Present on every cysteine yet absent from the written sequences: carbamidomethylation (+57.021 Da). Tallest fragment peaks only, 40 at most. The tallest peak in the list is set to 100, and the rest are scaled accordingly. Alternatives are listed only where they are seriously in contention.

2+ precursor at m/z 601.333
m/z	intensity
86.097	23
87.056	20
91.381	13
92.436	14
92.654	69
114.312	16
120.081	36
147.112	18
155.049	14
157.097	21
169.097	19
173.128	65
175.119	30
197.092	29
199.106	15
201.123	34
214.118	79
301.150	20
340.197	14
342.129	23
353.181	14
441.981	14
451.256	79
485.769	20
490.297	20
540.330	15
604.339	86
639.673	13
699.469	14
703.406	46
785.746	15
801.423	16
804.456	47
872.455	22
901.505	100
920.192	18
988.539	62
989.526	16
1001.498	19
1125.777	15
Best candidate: VNSPTVNTTLR
Certainty: firm
Modified residues: none; Chemical formula: C50H88N16O18; Monoisotopic mass: 1200.6463 Da; Cleavages seen: 7 of 10; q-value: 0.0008; Protein match: Kinesin light chain (klc1b, A0A671W9M0); Organism: Sparus aurata; Stretches of unproven order: V1-N2, T8-L10
Peak assignments:
86.097	immonium L/I
87.056	immonium N
173.128	internal-TV-CO
175.119	y1
197.092	b2-NH3
199.106	internal-PT
201.123	internal-TV
214.118	b2
301.150	b3
451.256	y8²⁺
485.769	y9-H2O²⁺
490.297	y4
604.339	y5
703.406	y6
804.456	y7
901.505	y8
988.539	y9

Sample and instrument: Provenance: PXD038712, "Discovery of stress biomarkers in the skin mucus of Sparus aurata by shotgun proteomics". Sample organism: Sparus aurata. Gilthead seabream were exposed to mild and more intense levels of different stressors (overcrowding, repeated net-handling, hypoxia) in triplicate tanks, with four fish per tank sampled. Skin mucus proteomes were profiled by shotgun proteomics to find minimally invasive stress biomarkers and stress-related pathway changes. The sample: material: skin mucus; treatment: hypoxia. Protease used: trypsin. The measurements were made on Q Exactive.